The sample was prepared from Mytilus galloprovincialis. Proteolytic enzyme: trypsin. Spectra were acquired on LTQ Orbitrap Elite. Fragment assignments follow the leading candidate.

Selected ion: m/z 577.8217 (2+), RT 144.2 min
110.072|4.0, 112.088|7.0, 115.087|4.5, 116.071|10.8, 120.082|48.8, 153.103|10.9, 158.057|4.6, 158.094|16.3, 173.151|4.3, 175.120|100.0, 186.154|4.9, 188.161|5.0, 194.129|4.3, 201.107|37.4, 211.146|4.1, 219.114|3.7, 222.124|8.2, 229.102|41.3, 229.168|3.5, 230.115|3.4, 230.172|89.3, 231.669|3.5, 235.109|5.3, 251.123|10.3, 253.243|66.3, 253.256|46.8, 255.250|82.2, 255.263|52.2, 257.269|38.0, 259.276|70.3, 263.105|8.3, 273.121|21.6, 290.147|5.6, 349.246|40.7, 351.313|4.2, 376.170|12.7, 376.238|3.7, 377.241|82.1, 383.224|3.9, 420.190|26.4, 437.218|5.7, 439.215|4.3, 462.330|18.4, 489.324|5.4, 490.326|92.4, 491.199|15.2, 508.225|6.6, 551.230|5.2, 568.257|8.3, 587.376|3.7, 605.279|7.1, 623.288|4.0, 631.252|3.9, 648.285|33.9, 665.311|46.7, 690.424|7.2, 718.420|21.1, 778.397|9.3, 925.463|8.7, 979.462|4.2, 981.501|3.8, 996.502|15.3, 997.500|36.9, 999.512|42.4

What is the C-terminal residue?
Arginine, written R.

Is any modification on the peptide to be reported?
Affirmative: a TMT 6/10/11-plex tag on the N-terminus.

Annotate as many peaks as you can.
y1+ 175.120; y2+ 290.147; y3+ 437.218; y4+ 568.257; y5+ 665.311; y6+ 778.397; b1+ 377.241; b2+ 490.326; b3+ 587.376; b4+ 718.420; y1-NH3+ 158.094; y2-NH3+ 273.121; y3-NH3+ 420.190; y4-NH3+ 551.230; y5-NH3+ 648.285; a1+ 349.246; a2+ 462.330; a4+ 690.424; internal-PM-CO 201.107; internal-IP 211.146; internal-PM 229.102; internal-FD-CO 235.109; internal-FD 263.105; internal-PMF 376.170; internal-PMFD 491.199; R-NH3 immonium 112.088; F immonium 120.082; cleaved tag 230.172

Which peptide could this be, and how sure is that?
1. (+229.16)-FIPMFDR, 99%